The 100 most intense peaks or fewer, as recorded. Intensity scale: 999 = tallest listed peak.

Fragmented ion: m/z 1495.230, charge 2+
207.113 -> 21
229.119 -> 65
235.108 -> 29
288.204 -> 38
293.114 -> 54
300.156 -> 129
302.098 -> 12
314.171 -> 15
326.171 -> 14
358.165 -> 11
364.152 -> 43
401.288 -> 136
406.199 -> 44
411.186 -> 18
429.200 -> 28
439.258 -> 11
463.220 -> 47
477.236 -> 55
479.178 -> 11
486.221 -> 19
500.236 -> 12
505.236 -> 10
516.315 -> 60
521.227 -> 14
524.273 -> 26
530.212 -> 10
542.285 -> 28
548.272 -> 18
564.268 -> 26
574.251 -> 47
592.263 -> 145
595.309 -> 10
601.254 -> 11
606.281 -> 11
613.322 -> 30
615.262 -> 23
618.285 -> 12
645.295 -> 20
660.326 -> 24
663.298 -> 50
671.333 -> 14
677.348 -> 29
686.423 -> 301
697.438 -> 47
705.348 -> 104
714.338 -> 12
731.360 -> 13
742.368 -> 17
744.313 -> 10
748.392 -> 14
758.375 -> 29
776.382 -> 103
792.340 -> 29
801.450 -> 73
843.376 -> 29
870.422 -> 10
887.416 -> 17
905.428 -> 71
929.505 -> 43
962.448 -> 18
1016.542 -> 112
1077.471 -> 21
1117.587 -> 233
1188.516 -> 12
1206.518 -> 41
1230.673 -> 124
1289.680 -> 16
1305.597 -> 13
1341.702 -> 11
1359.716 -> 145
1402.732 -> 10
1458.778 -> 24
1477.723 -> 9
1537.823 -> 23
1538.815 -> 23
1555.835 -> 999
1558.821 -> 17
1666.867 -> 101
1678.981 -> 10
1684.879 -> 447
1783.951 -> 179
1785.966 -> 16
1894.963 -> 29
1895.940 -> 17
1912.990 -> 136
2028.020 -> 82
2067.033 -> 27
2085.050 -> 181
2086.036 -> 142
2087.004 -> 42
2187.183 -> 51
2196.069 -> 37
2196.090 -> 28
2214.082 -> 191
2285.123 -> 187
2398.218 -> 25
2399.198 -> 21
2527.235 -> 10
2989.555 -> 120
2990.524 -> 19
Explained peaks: 207.113 AY-CO internal | 229.119 b2 | 235.108 AY internal | 288.204 y2 | 293.114 YE internal | 300.156 b3 | 302.098 EGD internal | 314.171 ELA internal | 326.171 VEP internal | 364.152 AYE internal | 401.288 y3 | 406.199 YEL internal | 439.258 PVEI internal | 463.220 b4 | 477.236 LAYE internal | 516.315 y4 | 564.268 a5 | 574.251 b5-H2O | 592.263 b5 | 677.348 a6 | 686.423 y6 | 705.348 b6 | 748.392 a7 | 758.375 b7-H2O | 776.382 b7 | 801.450 y7 | 887.416 b8-H2O | 905.428 b8 | 929.505 y8 | 962.448 b9 | 1016.542 y9 | 1077.471 b10 | 1117.587 y10 | 1188.516 b11-H2O | 1206.518 b11 | 1230.673 y11 | 1305.597 b12 | 1341.702 y12-H2O | 1359.716 y12 | 1458.778 y13 | 1537.823 y14-H2O | 1538.815 y14-H2O isotope | 1555.835 y14 | 1666.867 y15-H2O | 1684.879 y15 | 1783.951 y16 | 1912.990 y17 | 2028.020 y18 | 2067.033 y19-H2O | 2085.050 y19 | 2196.069 y20-H2O | 2214.082 y20 | 2285.123 y21 | 2398.218 y22 | 2527.235 y23
Rank 1: DLAYELAEGDEVEPVEITSQDGLDILR
Conf.: 0.99
Modified residues: none | Chemical formula: C129H205N31O50 | Calculated monoisotopic mass: 2988.4452 Da | Explained intensity: 82% | Bond coverage: 23 of 26 | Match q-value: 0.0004 | Protein match: Threonine--tRNA ligase (thrS1, A0ABY3ZA50) | Organism: Streptomyces rimosus | Order not shown by the fragments: D1-L2, G22-L23, L26-R27

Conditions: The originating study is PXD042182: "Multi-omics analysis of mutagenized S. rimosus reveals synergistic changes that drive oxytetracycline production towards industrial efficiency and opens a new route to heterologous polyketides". Sample species: Streptomyces rimosus subsp. rimosus. Sample details: material: cells. Enzyme used for proteolysis: trypsin. Acquisition instrument: Q Exactive HF. Charge deconvolution was applied to those fragments whose charge was readable.